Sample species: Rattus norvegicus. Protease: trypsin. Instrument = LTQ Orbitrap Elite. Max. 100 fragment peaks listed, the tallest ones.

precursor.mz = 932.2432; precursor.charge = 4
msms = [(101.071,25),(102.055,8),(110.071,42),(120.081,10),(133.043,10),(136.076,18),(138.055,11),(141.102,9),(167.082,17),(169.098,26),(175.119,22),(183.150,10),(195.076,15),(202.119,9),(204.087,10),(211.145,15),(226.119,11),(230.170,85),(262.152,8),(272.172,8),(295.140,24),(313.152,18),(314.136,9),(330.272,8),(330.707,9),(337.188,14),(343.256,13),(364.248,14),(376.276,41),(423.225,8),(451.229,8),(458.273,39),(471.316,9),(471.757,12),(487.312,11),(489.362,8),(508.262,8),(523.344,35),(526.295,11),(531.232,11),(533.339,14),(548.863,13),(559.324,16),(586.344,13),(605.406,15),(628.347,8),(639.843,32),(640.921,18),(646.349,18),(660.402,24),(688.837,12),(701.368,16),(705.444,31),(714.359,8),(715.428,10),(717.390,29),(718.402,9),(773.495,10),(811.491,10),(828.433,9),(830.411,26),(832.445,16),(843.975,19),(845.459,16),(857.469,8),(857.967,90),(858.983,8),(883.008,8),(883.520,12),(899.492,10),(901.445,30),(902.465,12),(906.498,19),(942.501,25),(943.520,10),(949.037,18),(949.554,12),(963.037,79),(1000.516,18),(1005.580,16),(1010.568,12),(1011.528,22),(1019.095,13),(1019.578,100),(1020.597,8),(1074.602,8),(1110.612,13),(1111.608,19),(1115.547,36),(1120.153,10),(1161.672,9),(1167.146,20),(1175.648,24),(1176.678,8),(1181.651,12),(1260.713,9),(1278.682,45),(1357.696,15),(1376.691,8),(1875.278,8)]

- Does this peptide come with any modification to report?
  Yes. The peptide carries the following: a TMT 6/10/11-plex tag on the N-terminus, a TMT 6/10/11-plex tag on K11 and phosphorylation on S21.

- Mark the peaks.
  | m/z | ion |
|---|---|
| 1019.578 | b14^2 |
| 857.967 | b11^2 |
| 230.170 | whole tag |
| 963.037 | b13^2 |
| 1278.682 | y13-H3PO4 |
| 458.273 | y4 |
| 1115.547 | b8 |
| 639.843 | y13-H3PO4^2 |
| 901.445 | b6 |
| 717.390 | y7 |
| 169.098 | int PA |
| 830.411 | b5 |
| 101.071 | imm. Q |
| 942.501 | y9 |
| 1175.648 | b17^2 |
| 295.140 | int PSQ-H2O |
| 175.119 | y1 |
| 1011.528 | y10-H3PO4 |
| 1167.146 | b17-NH3^2 |
| 906.498 | b12^2 |
| 1111.608 | b16^2 |
| 646.349 | y6 |
| 1000.516 | b7 |
| 313.152 | int PSQ |
| 701.368 | b4 |
| 845.459 | y8 |
| 559.324 | y5 |
| 1357.696 | b10 |
| 211.145 | int PL |
| 1110.612 | y11-H3PO4 |
| 586.344 | b3 |
| 343.256 | b1 |
| 471.757 | y9^2 |
| 688.837 | y13^2 |
| 1010.568 | b14-H2O^2 |
| 487.312 | int EK(tmt) |
| 226.119 | int QP |
| 183.150 | int PL-CO |
| 141.102 | int PA-CO |
| 828.433 | y8-NH3 |
| 471.316 | b2 |
| 423.225 | y8^2 |
| 102.055 | imm. E |
| 262.152 | y2 |
| 628.347 | y6-H2O |

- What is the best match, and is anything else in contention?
  (tmt)-LQDDEAVDIEK(tmt)PLLPSQPAVS(ph)PQASTPVSR, very high

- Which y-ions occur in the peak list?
  y1, y2, y4, y5, y6, y7, y8, y9 and y13.

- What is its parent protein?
  TP53-binding protein 1 (Tp53bp1, F1M842), residues 411 to 440.

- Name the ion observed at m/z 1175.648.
  The ion b17^2 accounts for m/z 1175.648: the first 17 residues (LQDDEAVDIEKPLLPSQ), charge 2+.